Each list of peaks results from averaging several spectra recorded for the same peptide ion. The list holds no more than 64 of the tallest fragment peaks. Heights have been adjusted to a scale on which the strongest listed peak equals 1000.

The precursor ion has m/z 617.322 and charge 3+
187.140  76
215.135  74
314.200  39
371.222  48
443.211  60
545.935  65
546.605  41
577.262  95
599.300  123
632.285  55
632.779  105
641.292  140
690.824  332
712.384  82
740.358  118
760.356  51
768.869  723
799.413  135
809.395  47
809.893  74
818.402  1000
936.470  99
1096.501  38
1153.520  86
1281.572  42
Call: TIVGVVQGC(cam)HSLGVMHR, near certain
Molecular formula: C78H132N26O22S2
Share of listed intensity explained: 99%
Cleavages seen: 12 of 16
Assigned peaks:
818.402 → y15(2+)
768.869 → y14(2+)
690.824 → y12(2+)
641.292 → y11(2+)
799.413 → y7
599.300 → y5
740.358 → y13(2+)
632.779 → y11-NH3(2+)
936.470 → y8
577.262 → y10(2+)
1153.520 → y10
712.384 → y6
187.140 → a2
215.135 → b2
809.893 → y15-NH3(2+)
545.935 → y15(3+)
443.211 → y3
632.285 → y11-H2O(2+)
760.356 → y14-NH3(2+)
371.222 → b4
809.395 → y15-H2O(2+)
1281.572 → y11
314.200 → b3
1096.501 → y9

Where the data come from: Organism of origin: Zea mays. Fragment ions were generated by CID.